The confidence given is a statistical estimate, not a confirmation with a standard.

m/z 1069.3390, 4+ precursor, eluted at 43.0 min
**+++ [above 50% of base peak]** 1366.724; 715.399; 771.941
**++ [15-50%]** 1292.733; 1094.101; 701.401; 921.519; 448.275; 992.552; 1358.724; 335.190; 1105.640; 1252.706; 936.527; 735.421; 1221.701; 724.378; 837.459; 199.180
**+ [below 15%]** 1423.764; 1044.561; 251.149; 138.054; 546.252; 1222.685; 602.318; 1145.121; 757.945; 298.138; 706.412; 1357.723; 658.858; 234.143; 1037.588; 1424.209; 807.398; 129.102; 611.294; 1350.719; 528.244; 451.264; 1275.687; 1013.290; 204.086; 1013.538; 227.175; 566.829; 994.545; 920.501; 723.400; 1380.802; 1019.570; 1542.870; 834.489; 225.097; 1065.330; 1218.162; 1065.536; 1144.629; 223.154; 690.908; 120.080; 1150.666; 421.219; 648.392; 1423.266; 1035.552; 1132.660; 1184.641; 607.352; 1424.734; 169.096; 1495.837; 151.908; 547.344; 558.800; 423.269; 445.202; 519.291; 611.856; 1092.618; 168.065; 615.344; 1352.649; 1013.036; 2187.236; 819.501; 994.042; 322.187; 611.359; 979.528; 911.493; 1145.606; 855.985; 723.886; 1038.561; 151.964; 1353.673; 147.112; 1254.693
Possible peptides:
* LLSHC[Carbamidomethyl]LLVTLAAHLPAEFTP[Oxidation]AVHASLDKFLASVSTVLTSK, 40%
* LLSHC[Carbamidomethyl]LLVTLAAHLPAEFTPAVH[Oxidation]ASLDKFLASVSTVLTSK, 30%
* something unlisted, 30%
Explained peaks under the best match: 147.112 y1+; 234.143 y2+; 335.190 y3+; 448.275 y4+; 547.344 y5+; 648.392 y6+; 735.421 y7+; 834.489 y8+; 921.519 y9+; 992.552 y10+; 1105.640 y11+; 1252.706 y12+; 1380.802 y13+; 690.908 y13++; 1495.837 y14+; 1094.101 y21++; 1144.629 y22++; 1218.162 y23++; 1366.724 y26++; 911.493 y26+++; 1423.266 y27++; 227.175 b2+; 451.264 b4+; 611.294 b5+; 724.378 b6+; 837.459 b7+; 936.527 b8+; 1037.588 b9+; 519.291 b9++; 1150.666 b10+; 1221.701 b11+; 611.359 b11++; 1292.733 b12+; 715.399 b13++; 1542.870 b14+; 771.941 b14++; 855.985 b16++; 920.501 b17++; 994.042 b18++; 1044.561 b19++; 129.102 y1-H2O+; 1357.723 y26-H2O++; 1019.570 b9-H2O+; 1132.660 b10-H2O+; 566.829 b10-H2O++; 1035.552 b19-H2O++; 199.180 a2+; 423.269 a4+; 169.096 int PA; 223.154 int HL-CO; 225.097 int SH; 251.149 int HL; 298.138 int PAE; 322.187 int AHL; 421.219 int P[Oxidation]AVH; 546.252 int PAEFT; 120.080 immonium F; 611.856 b11++ iso1; 994.545 b18++ iso1; 1423.764 y27++ iso1

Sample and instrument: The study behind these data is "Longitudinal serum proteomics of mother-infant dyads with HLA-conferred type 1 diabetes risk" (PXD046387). Source species: Homo sapiens. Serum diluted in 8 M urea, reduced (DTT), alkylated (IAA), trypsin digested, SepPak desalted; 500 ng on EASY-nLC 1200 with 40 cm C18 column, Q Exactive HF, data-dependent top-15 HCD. Sample details: material: cord blood serum; clinical group: HLA-conferred type 1 diabetes risk; time: birth. Peptides were produced with trypsin as the protease. Spectra were acquired by HCD fragmentation; the instrument was Q Exactive HF.